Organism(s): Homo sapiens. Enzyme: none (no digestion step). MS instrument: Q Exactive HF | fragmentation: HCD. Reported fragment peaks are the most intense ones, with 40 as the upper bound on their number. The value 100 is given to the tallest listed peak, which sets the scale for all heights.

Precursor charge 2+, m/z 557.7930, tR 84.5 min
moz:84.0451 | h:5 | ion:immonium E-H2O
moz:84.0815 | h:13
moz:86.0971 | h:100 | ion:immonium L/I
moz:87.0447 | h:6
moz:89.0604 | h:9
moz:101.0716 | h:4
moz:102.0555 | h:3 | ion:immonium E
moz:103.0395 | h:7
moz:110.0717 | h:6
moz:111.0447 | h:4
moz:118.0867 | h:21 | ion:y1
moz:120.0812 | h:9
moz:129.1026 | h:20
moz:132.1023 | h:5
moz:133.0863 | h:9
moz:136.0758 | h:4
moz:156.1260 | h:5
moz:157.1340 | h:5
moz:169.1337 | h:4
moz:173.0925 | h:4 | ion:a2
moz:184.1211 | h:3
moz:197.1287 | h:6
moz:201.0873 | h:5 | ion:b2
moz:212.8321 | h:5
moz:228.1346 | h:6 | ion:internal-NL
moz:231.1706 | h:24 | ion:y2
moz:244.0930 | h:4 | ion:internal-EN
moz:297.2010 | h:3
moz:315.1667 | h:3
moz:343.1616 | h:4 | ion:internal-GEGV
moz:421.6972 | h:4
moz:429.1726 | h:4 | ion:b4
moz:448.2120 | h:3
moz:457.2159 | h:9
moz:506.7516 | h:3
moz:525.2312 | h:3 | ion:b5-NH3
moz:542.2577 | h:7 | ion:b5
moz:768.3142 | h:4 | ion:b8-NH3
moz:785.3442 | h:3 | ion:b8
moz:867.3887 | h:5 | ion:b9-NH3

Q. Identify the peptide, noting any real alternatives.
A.
1) AENNLGEGVIV, 0.99

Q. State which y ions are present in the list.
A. y1 and y2.